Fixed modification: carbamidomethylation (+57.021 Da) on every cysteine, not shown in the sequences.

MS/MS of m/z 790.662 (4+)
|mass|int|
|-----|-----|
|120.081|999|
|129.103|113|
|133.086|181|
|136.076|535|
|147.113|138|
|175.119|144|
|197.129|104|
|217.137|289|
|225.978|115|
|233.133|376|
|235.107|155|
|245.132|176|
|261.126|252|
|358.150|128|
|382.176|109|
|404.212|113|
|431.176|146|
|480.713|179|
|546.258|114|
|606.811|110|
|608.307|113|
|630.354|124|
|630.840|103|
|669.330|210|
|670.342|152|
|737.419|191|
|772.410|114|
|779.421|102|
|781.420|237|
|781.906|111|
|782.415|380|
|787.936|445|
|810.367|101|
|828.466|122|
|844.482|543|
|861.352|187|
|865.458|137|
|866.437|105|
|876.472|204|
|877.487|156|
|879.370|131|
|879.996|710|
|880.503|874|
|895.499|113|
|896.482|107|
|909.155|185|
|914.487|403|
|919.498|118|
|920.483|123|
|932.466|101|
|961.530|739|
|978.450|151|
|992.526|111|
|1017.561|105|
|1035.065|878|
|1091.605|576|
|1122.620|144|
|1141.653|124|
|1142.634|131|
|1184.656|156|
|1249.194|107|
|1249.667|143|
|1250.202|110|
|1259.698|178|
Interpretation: M[Oxidation]LSSPMESVLFYAITTLHNLLLHQEGAK - tentative; MLSSPM[Oxidation]ESVLFYAITTLHNLLLHQEGAK - tentative
Neutral mass: 3158.619 Da
Fragment annotation, taking the likeliest candidate: 120.08: imm F, 129.10: y1-H2O+, 136.08: imm Y, 147.11: y1+, 197.13: b2-CH4SO+, 233.13: a2+, 235.11: internal-YA, 261.13: b2+, 382.18: internal-FYA, 404.21: y4+, 630.35: y11++, 669.33: y6+, 737.42: y13++, 779.42: y14-NH3++, 782.42: y7+, 787.94: y14++, 844.48: y15++, 861.35: b8-H2O+, 877.49: y8-H2O+, 879.37: b8+, 880.00: y16++, 880.50: y16++ iso1, 895.50: y8+, 909.16: y24+++, 961.53: y17++, 1035.07: y18++, 1091.61: y19++, 1122.62: y10+, 1184.66: y21++, 1249.19: y22++, 1259.70: y11+

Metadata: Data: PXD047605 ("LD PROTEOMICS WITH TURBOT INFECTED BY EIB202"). The sample was obtained from Scophthalmus maximus. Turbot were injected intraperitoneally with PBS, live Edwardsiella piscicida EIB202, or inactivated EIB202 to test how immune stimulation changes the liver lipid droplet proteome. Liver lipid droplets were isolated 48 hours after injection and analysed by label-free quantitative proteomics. Conditions of this sample: material: liver lipid droplets; time: 48 hours post-injection; treatment: PBS injection (control). enzyme=trypsin. Instrument and fragmentation method: Q Exactive HF, HCD.